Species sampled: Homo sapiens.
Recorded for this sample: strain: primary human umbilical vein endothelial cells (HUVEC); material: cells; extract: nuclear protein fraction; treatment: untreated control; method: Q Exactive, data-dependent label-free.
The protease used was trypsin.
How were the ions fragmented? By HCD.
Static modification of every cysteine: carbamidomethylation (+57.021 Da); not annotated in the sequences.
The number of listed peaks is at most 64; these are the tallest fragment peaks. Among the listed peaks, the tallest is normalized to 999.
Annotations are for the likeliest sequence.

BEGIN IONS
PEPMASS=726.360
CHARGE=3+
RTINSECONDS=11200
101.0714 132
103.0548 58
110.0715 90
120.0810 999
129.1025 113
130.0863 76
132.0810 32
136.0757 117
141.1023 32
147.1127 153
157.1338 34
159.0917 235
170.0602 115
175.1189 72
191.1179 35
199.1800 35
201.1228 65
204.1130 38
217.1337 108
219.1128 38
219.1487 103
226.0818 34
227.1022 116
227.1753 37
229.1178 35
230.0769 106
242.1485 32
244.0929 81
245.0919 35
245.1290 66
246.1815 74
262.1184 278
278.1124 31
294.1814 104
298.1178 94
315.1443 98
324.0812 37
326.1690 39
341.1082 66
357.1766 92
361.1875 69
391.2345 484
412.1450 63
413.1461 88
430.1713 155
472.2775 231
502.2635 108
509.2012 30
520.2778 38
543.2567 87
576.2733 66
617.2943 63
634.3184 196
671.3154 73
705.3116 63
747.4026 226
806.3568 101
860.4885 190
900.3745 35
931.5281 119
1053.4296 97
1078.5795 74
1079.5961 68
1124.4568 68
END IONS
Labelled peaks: 147.1127 y1 +K; 294.1814 y2 +F; 391.2345 y3 +P; 520.2778 y4 +E; 634.3184 y5 +N; 747.4026 y6 +I; 860.4885 y7 +I; 931.5281 y8 +A; 315.1443 b2 +WQ; 430.1713 b3 +D; 543.2567 b4 +I; 671.3154 b5 +Q; 900.3745 b7 +ND; 129.1025 y1-H2O; 130.0863 y1-NH3; 502.2635 y4-H2O; 617.2943 y5-NH3; 298.1178 b2-NH3; 413.1461 b3-NH3; 191.1179 internal FA-CO; 199.1800 internal II-CO; 201.1228 internal DI-CO; 217.1337 internal PF-CO; 219.1128 internal FA; 227.1022 internal EP; 227.1753 internal II; 229.1178 internal DI; 230.0769 internal ND; 242.1485 internal IQ; 244.0929 internal QD; 245.1290 internal PF; 357.1766 internal QDI; 101.0714 Q immonium; 120.0810 F immonium; 159.0917 W immonium
Peptide: WQDIQNDAQFAIINEPFK
Est. probability: 99%
Modified residues: none
Monoisotopic mass: 2176.0589 Da
Share of listed intensity explained: 68%
Measured neutral mass: 2176.058 Da
Order not fixed by the main ion series: W1-Q2, N6-D7, A8-F10